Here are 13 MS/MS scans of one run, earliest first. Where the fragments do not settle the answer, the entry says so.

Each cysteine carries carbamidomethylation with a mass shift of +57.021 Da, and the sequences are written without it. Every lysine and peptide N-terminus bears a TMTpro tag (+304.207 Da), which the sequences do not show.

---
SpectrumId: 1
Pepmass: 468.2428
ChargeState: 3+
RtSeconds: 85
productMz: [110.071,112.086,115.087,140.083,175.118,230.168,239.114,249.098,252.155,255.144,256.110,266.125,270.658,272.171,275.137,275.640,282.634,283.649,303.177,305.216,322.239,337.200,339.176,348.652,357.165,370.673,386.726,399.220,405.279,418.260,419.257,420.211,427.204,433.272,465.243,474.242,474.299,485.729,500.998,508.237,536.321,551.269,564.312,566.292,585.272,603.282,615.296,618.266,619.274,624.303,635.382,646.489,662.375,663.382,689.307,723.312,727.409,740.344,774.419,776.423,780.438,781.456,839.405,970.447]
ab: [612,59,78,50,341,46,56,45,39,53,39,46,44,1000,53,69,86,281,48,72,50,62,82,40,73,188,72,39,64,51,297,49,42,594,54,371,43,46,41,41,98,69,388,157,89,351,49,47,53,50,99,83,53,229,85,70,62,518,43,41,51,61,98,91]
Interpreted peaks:
m/z 110.071: imm H
m/z 112.086: imm R-17
m/z 175.118: y1
m/z 303.177: y2
m/z 305.216: whole tag
m/z 370.673: y6^2
m/z 405.279: a1
m/z 420.211: y7^2
m/z 433.272: b1
m/z 465.243: b5^2
m/z 474.242: y4
m/z 485.729: y8^2
m/z 536.321: a2
m/z 564.312: b2
m/z 585.272: y5-18
m/z 603.282: y5
m/z 635.382: a3
m/z 663.382: b3
m/z 723.312: y6-17
m/z 740.344: y6
m/z 839.405: y7
m/z 970.447: y8
Proposed sequence: QMVHEGNQR
Estimated probability: 0.99
Intensity explained: 54%
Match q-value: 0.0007

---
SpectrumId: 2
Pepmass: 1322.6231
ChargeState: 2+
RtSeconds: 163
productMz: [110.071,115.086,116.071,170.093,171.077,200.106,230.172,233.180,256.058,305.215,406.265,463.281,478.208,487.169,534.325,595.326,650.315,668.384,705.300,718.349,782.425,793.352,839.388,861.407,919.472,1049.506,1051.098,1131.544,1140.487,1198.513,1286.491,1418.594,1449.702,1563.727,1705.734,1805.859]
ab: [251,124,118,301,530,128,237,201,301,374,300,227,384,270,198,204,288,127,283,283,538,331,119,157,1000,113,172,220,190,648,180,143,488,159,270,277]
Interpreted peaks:
m/z 110.071: imm H
m/z 305.215: whole tag
m/z 406.265: b1
m/z 463.281: b2
m/z 595.326: a3
m/z 668.384: y3
m/z 782.425: y4
m/z 839.388: b5
m/z 919.472: y5
m/z 1049.506: b7-17
m/z 1449.702: y10
m/z 1805.859: y13
Proposed sequence: TGCTDINECEIGAHNCGK
Estimated probability: 0.90
Intensity explained: 40%
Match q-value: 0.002

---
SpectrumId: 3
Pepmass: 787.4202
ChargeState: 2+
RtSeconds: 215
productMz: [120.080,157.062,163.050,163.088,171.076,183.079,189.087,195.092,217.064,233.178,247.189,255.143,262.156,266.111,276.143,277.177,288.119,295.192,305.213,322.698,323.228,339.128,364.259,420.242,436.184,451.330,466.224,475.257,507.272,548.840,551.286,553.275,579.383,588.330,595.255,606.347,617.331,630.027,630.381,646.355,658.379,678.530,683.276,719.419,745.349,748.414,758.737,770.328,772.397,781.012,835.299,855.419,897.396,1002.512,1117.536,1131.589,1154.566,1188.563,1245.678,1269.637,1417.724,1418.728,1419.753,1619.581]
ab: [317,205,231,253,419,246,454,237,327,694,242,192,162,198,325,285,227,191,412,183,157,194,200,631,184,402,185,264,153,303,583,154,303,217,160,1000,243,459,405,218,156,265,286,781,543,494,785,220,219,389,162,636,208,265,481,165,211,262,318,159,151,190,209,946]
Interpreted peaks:
m/z 305.213: whole tag
m/z 420.242: b1
m/z 507.272: b2
m/z 588.330: b3-18
m/z 606.347: b3
m/z 719.419: b4
m/z 855.419: y4
Proposed sequence: DSVICEDK
Estimated probability: 0.90
Intensity explained: 18%
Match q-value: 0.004

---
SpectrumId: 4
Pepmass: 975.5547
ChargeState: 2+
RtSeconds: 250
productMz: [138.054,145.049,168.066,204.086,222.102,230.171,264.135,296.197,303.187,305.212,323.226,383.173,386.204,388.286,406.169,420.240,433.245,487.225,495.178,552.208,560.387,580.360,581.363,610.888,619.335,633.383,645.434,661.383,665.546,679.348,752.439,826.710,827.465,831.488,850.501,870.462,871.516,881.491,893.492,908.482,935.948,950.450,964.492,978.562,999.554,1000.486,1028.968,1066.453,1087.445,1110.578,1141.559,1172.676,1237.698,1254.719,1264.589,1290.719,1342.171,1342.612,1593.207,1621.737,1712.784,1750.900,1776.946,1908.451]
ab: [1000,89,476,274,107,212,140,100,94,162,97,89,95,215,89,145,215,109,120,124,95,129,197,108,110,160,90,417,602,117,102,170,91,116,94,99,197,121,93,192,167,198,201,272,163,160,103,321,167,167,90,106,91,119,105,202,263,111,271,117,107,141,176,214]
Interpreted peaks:
m/z 305.212: whole tag
m/z 871.516: b6
m/z 881.491: y5
m/z 978.562: y6
Proposed sequence: LPAVEGTPCGKGR
Estimated probability: 0.55

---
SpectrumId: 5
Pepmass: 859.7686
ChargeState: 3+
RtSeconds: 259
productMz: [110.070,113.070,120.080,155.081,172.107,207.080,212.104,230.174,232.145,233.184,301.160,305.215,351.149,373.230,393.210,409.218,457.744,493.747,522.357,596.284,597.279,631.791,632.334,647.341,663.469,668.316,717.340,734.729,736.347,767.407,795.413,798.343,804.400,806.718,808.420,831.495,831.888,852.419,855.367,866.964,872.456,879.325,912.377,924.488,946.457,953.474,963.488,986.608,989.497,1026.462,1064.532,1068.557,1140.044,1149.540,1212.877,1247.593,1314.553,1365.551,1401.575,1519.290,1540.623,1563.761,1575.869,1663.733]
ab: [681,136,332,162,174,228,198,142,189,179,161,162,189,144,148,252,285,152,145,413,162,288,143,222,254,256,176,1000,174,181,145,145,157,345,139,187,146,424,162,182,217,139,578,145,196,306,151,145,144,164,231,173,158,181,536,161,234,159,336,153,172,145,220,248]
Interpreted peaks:
m/z 110.070: imm H
m/z 120.080: imm F
m/z 305.215: whole tag
m/z 663.469: y3
m/z 717.340: b3
m/z 808.420: y12-17^2
m/z 1149.540: b7
m/z 1575.869: y11
m/z 1663.733: b12
Proposed sequence: HCDEVGFNAEEAHNIVK
Estimated probability: 0.90
Intensity explained: 16%
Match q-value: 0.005

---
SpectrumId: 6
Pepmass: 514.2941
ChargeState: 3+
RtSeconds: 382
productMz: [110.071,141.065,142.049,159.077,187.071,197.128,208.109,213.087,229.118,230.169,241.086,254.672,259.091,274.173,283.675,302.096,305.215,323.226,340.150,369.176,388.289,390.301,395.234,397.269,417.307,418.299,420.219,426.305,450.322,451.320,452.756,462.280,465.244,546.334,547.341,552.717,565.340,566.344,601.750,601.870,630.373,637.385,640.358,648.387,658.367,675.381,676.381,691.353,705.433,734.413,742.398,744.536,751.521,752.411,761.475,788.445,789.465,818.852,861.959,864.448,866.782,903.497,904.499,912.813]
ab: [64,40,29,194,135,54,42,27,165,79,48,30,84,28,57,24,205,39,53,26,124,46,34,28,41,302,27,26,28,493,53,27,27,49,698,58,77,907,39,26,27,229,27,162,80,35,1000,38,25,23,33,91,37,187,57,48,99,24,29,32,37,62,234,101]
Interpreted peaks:
m/z 159.077: internal DA-28
m/z 187.071: internal DA
m/z 229.118: internal LD
m/z 259.091: internal EE
m/z 283.675: y2^2
m/z 302.096: internal DAD
m/z 305.215: whole tag
m/z 390.301: a1
m/z 418.299: b1
m/z 451.320: y1
m/z 547.341: b2
m/z 566.344: y2
m/z 637.385: y3
m/z 648.387: a3
m/z 658.367: b3-18
m/z 676.381: b3
m/z 752.411: y4
m/z 761.475: a4
m/z 789.465: b4
m/z 904.499: b5
Proposed sequence: LEELDADK
Estimated probability: 0.99
Intensity explained: 74%
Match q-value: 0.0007

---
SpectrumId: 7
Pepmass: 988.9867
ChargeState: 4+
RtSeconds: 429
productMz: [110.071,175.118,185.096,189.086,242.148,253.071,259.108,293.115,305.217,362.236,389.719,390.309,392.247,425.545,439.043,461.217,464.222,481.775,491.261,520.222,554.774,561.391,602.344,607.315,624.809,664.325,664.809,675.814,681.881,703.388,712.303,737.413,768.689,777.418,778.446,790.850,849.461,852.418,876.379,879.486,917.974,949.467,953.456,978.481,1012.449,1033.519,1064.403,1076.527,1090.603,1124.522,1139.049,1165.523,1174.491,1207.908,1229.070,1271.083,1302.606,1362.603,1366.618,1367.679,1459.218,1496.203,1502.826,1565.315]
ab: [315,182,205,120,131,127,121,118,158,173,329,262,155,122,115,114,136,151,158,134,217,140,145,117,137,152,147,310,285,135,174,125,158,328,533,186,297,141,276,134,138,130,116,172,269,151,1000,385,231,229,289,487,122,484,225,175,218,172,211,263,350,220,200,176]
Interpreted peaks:
m/z 175.118: y1
m/z 242.148: internal IGA
m/z 392.247: b1
m/z 491.261: y5
m/z 664.809: y12^2
m/z 703.388: b4-18
m/z 849.461: b6
m/z 1090.603: b8
m/z 1139.049: y18^2
m/z 1165.523: y11
m/z 1302.606: y21-17^2
m/z 1366.618: y22-18^2
m/z 1459.218: b21^2
m/z 1496.203: y24^2
Proposed sequence: SESIGALQIEQSEESDQGKYECVATNSAGTR
Estimated probability: 0.90
Intensity explained: 23%
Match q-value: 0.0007

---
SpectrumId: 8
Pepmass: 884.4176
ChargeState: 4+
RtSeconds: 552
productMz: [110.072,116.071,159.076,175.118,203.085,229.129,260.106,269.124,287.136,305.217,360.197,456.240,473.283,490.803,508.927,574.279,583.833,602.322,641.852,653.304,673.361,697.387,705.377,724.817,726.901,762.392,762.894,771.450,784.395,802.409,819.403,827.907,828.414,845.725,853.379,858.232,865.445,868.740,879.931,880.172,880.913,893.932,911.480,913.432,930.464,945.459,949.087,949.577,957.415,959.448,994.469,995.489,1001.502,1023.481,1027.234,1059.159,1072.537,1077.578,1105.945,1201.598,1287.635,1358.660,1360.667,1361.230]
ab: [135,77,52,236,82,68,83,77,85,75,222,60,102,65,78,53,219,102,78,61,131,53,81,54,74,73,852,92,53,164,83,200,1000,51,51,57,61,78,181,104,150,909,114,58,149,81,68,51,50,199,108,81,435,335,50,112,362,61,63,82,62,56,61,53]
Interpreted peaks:
m/z 159.076: internal AS
m/z 175.118: y1
m/z 203.085: internal MA
m/z 229.129: y2-17
m/z 260.106: internal MAG
m/z 269.124: internal ASQ-18
m/z 287.136: internal ASQ
m/z 360.197: y3
m/z 473.283: y4
m/z 490.803: b3^2
m/z 583.833: b5^2
m/z 602.322: y5
m/z 673.361: y6
m/z 705.377: b7^2
m/z 762.894: b8^2
m/z 784.395: y7-18
m/z 802.409: y7
m/z 819.403: b9-18^2
m/z 828.414: b9^2
m/z 880.172: prec-17^4
m/z 893.932: b10^2
m/z 913.432: y8-17
m/z 930.464: y8
m/z 959.448: b11^2
m/z 1001.502: y9
m/z 1023.481: b13^2
m/z 1072.537: y10
m/z 1287.635: y12
m/z 1358.660: y13
Proposed sequence: KQDDADQDMMMAGMASQAAQEAEINAR
Estimated probability: 0.99
Intensity explained: 69%
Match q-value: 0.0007

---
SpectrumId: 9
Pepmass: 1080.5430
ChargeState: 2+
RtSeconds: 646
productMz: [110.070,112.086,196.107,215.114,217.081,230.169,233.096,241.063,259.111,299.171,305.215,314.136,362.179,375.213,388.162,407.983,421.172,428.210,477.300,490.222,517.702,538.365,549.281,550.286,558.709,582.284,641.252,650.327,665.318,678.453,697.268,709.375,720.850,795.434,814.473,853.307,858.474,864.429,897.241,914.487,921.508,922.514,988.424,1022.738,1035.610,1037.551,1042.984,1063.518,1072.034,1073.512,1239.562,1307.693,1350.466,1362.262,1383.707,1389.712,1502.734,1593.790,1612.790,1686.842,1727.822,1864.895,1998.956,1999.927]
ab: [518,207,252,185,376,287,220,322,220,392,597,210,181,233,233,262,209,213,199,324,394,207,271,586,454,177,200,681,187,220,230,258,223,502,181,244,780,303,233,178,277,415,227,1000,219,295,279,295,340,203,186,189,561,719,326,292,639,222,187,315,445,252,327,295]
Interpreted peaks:
m/z 112.086: imm R-17
m/z 215.114: y2-17
m/z 305.215: whole tag
m/z 549.281: b2
m/z 650.327: a3
m/z 864.429: b5
m/z 921.508: y8
m/z 1072.034: prec-17^2
m/z 1239.562: b8
m/z 1593.790: y14-18
Proposed sequence: EDEVSPYDYVLQVSGR
Estimated probability: 0.90
Intensity explained: 16%
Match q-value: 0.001

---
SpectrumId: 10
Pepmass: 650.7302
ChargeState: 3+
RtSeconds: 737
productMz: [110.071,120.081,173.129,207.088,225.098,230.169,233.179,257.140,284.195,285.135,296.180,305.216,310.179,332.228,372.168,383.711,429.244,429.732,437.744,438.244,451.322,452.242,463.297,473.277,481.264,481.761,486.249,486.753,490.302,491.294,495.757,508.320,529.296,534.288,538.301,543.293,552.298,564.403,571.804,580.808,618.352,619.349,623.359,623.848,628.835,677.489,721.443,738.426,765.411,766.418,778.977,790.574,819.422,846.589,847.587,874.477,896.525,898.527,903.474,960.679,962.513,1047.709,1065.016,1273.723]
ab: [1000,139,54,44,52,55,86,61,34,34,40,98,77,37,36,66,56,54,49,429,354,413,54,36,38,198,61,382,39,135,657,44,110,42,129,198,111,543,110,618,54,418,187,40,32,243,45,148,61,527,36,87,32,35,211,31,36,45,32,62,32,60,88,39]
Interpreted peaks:
m/z 110.071: imm H
m/z 120.081: imm F
m/z 207.088: internal HS-18
m/z 225.098: internal HS
m/z 257.140: internal FH-28
m/z 284.195: internal IGL
m/z 285.135: internal FH
m/z 305.216: whole tag
m/z 372.168: internal FHS
m/z 451.322: y1
m/z 452.242: b4^2
m/z 463.297: a1
m/z 486.753: b5-18^2
m/z 491.294: b1
m/z 495.757: b5^2
m/z 543.293: b6-18^2
m/z 552.298: b6^2
m/z 564.403: y2
m/z 571.804: b7-18^2
m/z 580.808: b7^2
m/z 619.349: b2
m/z 628.835: b8-17^2
m/z 677.489: y3
m/z 721.443: y10-18^2
m/z 738.426: a3
m/z 766.418: b3
m/z 790.574: y4
m/z 847.587: y5
m/z 903.474: b4
m/z 960.679: y6
m/z 1047.709: y7
m/z 1273.723: b8
Proposed sequence: WQFHSIGLILK
Estimated probability: 0.99
Intensity explained: 75%
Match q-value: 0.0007

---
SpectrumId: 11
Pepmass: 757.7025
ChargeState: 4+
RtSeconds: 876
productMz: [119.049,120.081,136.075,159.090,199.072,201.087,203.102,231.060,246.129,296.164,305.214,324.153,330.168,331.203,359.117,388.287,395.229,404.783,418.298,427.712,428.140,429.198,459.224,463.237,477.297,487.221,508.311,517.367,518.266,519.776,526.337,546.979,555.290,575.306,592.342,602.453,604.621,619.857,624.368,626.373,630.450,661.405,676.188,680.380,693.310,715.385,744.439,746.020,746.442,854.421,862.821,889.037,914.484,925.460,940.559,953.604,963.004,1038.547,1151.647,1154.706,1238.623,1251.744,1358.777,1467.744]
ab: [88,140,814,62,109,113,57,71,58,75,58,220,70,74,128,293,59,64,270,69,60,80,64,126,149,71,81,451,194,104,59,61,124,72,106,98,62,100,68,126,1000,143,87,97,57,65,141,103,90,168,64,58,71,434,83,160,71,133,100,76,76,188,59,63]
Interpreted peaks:
m/z 136.075: imm Y
m/z 305.214: whole tag
m/z 324.153: internal PPE
m/z 395.229: internal PPSI
m/z 418.298: b1
m/z 477.297: y9-17^2
m/z 487.221: internal PPEY
m/z 508.311: internal PPSII
m/z 517.367: b2
m/z 518.266: y5
m/z 602.453: a3
m/z 626.373: y12^2
m/z 630.450: b3
m/z 661.405: internal PMK
m/z 744.439: y7
m/z 889.037: b10^2
m/z 953.604: b6
m/z 1154.706: y11
m/z 1251.744: y12
Proposed sequence: IVLPPEYPMKPPSIILLTANGR
Estimated probability: 0.90
Intensity explained: 50%
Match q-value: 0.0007

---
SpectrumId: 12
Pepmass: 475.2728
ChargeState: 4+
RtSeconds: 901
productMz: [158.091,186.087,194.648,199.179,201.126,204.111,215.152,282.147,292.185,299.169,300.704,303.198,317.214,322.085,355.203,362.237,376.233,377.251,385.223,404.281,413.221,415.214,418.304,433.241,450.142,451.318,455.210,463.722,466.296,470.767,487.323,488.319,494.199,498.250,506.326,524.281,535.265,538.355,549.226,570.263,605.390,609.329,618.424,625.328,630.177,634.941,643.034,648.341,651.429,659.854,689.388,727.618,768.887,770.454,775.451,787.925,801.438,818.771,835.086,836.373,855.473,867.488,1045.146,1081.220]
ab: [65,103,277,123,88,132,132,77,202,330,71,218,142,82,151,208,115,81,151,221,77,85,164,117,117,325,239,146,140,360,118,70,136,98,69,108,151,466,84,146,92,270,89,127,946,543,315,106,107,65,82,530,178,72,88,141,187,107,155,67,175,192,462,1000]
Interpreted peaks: none made
Proposed sequence: not identified

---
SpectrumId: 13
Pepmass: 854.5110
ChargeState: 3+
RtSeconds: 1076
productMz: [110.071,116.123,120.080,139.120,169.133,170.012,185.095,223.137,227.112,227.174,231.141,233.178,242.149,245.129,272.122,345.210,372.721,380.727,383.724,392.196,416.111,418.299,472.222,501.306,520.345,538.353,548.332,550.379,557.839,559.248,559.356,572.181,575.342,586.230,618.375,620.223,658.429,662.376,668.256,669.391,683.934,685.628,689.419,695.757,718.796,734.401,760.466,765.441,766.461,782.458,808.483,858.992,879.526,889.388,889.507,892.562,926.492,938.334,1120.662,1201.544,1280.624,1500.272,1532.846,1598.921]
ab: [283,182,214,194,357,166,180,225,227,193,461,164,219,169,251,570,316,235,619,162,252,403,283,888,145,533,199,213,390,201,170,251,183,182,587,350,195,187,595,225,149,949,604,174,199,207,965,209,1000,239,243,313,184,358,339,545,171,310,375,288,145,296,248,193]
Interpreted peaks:
m/z 272.122: internal EAA
m/z 383.724: y4^2
m/z 520.345: y2-18
m/z 538.353: y2
m/z 618.375: b3
m/z 669.391: y3
m/z 689.419: b4
m/z 760.466: b5
m/z 879.526: y5
m/z 1120.662: y7
Proposed sequence: ALEAAQIIIDVLQLPMSK
Estimated probability: 0.90
Intensity explained: 22%
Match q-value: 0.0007

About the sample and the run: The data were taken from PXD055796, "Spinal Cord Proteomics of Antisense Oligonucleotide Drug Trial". Material from Homo sapiens was analysed. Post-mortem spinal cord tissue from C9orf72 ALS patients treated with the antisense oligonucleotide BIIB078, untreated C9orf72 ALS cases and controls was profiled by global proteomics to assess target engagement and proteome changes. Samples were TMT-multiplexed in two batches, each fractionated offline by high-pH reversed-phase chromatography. Recorded for this sample: run type: fraction series; material: spinal cord tissue; extract: high-pH reversed-phase peptide fraction; fraction: 54. The protease here was trypsin. The peptide ions were fragmented by HCD; the mass spectrometer was Orbitrap Astral.